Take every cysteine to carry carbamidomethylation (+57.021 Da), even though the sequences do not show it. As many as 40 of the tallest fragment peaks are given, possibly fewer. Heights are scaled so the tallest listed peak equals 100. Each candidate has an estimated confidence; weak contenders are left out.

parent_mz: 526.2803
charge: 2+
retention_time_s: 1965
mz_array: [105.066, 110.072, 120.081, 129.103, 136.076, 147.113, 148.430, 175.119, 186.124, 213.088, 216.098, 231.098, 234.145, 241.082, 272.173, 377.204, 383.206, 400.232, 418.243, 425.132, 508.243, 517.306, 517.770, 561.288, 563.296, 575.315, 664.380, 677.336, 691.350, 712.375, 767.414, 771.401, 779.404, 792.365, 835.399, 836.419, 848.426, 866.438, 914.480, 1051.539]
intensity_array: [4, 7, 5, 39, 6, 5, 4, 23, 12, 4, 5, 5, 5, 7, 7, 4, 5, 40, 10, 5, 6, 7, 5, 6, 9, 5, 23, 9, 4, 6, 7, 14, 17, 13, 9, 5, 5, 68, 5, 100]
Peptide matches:
#1 GKSDFVTAAR (0.99)
Modifications: none
Chemical formula: C45H74N14O15
Calculated mass: 1050.5458 Da
Error: +0.2 ppm
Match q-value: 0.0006
Precursor neutral mass: 1050.546 Da
Fragment annotation: y8+ = 866.438, y4-H2O+ = 400.232, y1+ = 175.119, y6+ = 664.380, y7+ = 779.404, b2+ = 186.124, y4+ = 418.243, y5+ = 517.306, imm. F = 120.081, y8-H2O+ = 848.426, p-NH3++ = 517.770

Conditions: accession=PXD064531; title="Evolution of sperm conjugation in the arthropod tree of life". Conditions of this sample: organism: Cuerna striata; material: spermatostyles (pooled from several males); extract: SDS-PAGE gel slice, in-gel tryptic digest; fraction: gel slice 3. The protease used was trypsin. The mass spectrometer was Orbitrap Fusion Lumos.